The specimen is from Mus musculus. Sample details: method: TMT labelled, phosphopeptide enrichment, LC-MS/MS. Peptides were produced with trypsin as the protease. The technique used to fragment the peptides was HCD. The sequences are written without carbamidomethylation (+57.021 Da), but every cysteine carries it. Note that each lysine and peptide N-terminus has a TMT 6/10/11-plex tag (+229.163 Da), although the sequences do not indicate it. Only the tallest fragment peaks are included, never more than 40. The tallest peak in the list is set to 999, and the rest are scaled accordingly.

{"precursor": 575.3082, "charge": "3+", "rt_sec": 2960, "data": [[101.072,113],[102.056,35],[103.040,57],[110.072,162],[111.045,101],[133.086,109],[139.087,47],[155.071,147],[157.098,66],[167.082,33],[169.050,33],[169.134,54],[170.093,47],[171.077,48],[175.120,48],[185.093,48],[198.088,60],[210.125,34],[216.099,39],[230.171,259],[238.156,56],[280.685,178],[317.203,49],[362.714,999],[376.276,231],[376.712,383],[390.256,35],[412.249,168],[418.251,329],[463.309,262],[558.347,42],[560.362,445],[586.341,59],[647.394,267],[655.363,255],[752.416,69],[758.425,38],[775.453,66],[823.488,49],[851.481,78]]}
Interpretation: STPAS[Phospho]PVQSPSK
Estimated probability: 0.99
Lower-ranked matches: -
Elemental formula: C66[13C]8H125N16[15N]2O26P
Mass error: +4.0 ppm
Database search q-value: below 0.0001
Precursor neutral mass: 1722.903 Da
Order not fixed by the main ion series: P3-A4, S5-V7
Assignments: [(376.276, "y1"), (463.309, "y2"), (560.362, "y3"), (280.685, "y3(2+)"), (647.394, "y4"), (775.453, "y5"), (317.203, "b1"), (418.251, "b2"), (586.341, "b4"), (758.425, "y5-NH3"), (655.363, "b5-H3PO4"), (752.416, "b6-H3PO4"), (851.481, "b7-H3PO4"), (390.256, "a2"), (558.347, "a4"), (157.098, "internal SP-CO"), (167.082, "internal SP-H2O"), (185.093, "internal SP"), (198.088, "internal QS-H2O"), (216.099, "internal QS"), (101.072, "Q immonium"), (230.171, "intact tag")]